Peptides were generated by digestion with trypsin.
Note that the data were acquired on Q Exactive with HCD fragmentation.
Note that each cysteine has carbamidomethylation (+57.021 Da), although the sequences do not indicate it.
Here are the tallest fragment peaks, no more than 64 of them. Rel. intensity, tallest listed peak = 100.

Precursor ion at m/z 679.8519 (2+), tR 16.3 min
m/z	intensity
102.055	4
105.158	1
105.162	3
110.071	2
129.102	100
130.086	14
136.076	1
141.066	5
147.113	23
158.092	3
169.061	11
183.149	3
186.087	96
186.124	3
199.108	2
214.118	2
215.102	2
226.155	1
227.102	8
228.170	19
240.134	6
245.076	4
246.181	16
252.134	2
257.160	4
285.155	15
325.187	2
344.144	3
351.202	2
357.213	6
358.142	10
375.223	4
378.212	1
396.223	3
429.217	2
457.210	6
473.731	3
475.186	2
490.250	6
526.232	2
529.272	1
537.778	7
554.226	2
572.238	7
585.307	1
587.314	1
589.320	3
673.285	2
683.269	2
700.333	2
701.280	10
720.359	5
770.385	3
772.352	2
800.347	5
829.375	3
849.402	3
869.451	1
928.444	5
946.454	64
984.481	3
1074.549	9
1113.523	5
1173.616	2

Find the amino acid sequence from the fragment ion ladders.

The precursor has m/z 679.8519 and charge 2+, which gives a neutral mass of 1357.689 Da.

Starting from water plus a proton (19.018), the y series reads from the C-terminus:
y1 147.113: +128.095 = K
y2 246.181: +99.068 = V
y3 375.223: +129.042 = E
y4 490.250: +115.027 = D
y5 589.320: +99.070 = V
y6 720.359: +131.039 = M
y7 849.402: +129.043 = E
y8 946.454: +97.052 = P
y9 1074.549: +128.095 = K
y10 1173.616: +99.067 = V
From the final y ion to the full peptide (MH+): 185.08 = a gap, perhaps A + N, or G + Q

Stepping through the b ions from the N-terminus, beginning from a proton (1.007):
b2 186.087: +185.080 = a gap, perhaps A + N, or G + Q
b3 285.155: +99.068 = V
b 770.385: +485.230 = an unresolved gap
b 869.451: +99.066 = V
b 984.481: +115.030 = D
b 1113.523: +129.042 = E
MH+ - H2O - last b ion: 227.16 = a gap, perhaps K + V

Reading, N- to C-terminus: <185.080>VKPEMVDEVK (unresolved stretches are given as masses).

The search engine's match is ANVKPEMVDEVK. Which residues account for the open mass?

AN weighs 185.080, for the gap of 185.080.
Total: 1357.691 Da calculated, 1357.689 Da from the precursor.

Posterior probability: 0.99
Peaks accounted for:
102.055: imm(E)
129.102: y1-H2O+
130.086: y1-NH3+
147.113: y1+
158.092: a2+
169.061: b2-NH3+
186.087: b2+
186.124: int NV-CO
199.108: int PE-CO
214.118: int NV
215.102: int VD
226.155: int KP
227.102: int PE
228.170: y2-H2O+
245.076: int DE
246.181: y2+
257.160: a3+
285.155: b3+
344.144: int VDE
357.213: y3-H2O+
358.142: int PEM
375.223: y3+
396.223: b4-NH3+
457.210: int PEMV
473.731: y8++
475.186: int EMVD
490.250: y4+
537.778: y9++
572.238: int PEMVD
587.314: y10++
589.320: y5+
701.280: int PEMVDE
720.359: y6+
770.385: b7+
849.402: y7+
869.451: b8+
928.444: y8-H2O+
946.454: y8+
984.481: b9+
1074.549: y9+
1113.523: b10+
1173.616: y10+